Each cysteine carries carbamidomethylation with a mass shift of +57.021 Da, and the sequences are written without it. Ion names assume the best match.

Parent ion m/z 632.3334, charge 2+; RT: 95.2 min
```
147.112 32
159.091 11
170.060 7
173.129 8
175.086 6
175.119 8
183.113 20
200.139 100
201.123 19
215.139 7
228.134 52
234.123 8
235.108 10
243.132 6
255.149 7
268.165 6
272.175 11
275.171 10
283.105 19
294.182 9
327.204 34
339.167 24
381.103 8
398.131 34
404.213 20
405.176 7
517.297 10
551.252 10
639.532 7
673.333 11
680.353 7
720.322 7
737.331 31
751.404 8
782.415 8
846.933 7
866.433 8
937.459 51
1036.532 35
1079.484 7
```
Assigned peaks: 147.112 (y(1)), 200.139 (a(2)), 201.123 (y(2)-NH3), 215.139 (internal LE-CO), 228.134 (b(2)), 235.108 (internal AY), 243.132 (internal LE), 275.171 (y(3)), 327.204 (b(3)), 404.213 (y(4)), 517.297 (y(5)), 680.353 (y(6)), 751.404 (y(7)), 866.433 (y(8)), 937.459 (y(9)), 1036.532 (y(10))
Best hit: NLVADAYLEGAK
Conf.: 99%
Runners-up: none in contention
PTMs: none; Formula: C56H90N14O19; Precursor error: +1.2 ppm; Explained intensity: 59%; Bonds covered: 9 of 11; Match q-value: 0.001; Protein: Small ribosomal subunit protein uS2 (rpsB, Q6MGY6); Precursor neutral mass: 1262.652 Da; Cleavage: one end was not made by the enzyme; Order taken from the database: N1-L2, G10-A11

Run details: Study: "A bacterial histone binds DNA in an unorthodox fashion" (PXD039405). Sample conditions: organism: Bdellovibrio bacteriovorus; material: cells; extract: whole cell extract; method: Q Exactive, HCD, 120 min gradient. Digested with trypsin. These are HCD spectra.